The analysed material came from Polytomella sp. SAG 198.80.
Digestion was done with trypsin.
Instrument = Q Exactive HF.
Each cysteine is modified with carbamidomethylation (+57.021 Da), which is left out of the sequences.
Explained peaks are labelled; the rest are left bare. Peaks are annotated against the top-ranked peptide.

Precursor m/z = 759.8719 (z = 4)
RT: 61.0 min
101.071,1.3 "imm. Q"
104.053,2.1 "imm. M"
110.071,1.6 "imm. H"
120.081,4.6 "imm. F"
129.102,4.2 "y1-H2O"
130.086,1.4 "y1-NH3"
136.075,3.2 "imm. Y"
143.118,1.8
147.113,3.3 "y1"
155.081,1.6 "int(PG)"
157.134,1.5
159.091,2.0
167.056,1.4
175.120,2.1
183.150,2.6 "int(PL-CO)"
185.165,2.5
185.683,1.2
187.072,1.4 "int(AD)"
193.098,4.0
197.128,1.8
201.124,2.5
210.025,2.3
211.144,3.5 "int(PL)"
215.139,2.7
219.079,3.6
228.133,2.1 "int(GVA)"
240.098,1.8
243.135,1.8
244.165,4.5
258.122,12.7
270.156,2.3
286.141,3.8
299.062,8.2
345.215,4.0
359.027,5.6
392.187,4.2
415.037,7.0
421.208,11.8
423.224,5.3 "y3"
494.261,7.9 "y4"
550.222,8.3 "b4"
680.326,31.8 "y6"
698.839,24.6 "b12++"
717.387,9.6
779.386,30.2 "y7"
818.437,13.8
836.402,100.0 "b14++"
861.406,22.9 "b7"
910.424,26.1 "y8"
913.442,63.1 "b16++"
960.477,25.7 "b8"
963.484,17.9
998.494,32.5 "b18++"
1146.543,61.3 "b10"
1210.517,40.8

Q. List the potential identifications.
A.
1. DRYDTPLVADIHFQPGVAMMVADAFEK: firm

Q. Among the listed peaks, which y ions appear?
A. y1, y3, y4, y6, y7 and y8.